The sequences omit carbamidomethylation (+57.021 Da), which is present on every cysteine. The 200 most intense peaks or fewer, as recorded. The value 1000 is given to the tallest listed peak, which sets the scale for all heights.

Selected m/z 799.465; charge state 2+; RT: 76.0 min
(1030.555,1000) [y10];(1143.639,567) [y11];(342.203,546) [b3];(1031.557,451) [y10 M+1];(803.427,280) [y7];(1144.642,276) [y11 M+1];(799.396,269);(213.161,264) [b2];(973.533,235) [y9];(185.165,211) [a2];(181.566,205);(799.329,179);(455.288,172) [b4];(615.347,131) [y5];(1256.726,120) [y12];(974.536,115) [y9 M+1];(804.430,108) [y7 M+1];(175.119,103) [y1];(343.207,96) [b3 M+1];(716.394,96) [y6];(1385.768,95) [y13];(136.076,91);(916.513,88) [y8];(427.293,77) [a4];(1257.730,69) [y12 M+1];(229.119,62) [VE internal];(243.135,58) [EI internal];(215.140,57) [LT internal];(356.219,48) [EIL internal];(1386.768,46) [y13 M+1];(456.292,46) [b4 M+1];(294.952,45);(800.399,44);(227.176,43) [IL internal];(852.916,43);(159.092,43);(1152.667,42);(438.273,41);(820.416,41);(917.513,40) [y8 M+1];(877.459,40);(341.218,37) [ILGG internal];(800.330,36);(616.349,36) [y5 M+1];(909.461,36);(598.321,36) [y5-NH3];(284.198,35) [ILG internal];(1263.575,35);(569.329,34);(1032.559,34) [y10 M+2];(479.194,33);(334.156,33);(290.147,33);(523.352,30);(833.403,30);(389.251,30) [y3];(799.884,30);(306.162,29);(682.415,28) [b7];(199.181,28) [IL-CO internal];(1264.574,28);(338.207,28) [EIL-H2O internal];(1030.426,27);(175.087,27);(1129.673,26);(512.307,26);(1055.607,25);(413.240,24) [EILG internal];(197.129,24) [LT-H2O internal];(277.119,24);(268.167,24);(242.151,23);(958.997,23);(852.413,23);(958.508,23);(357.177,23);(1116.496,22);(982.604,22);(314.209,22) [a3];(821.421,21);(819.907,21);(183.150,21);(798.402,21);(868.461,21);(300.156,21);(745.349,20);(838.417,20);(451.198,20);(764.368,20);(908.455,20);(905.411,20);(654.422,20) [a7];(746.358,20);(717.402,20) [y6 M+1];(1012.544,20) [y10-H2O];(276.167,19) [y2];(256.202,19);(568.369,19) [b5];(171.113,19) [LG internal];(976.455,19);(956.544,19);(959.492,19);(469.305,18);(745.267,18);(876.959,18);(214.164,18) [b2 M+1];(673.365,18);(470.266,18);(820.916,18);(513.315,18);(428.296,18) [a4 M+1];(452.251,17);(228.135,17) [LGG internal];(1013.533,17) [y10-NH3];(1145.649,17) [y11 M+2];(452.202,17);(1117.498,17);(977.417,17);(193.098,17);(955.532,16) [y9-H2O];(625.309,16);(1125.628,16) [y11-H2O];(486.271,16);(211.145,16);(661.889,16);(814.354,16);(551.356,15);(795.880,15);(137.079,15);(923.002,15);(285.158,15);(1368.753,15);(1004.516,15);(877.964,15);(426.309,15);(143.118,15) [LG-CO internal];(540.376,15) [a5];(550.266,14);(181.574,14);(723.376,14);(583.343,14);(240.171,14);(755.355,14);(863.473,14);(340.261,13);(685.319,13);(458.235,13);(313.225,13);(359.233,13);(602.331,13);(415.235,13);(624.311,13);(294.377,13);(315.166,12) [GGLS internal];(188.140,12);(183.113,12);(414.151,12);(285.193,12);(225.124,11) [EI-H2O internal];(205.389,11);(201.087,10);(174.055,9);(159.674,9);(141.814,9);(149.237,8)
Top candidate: LVEILGGLSTPELTR
Confidence: 0.99
Alternatives: nothing close
Modified residues: none; Molecular formula: C71H124N18O23; Intensity explained: 68%; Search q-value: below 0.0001; Organism: Saccharomyces cerevisiae; Neutral mass: 1596.915 Da; Residues the ladder does not order: L1-V2, P11-E12

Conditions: The material is from Saccharomyces cerevisiae. Recorded for this sample: material: cells; medium: medium lacking leucine and uracil. Digested with trypsin. Acquired on Orbitrap Eclipse with HCD.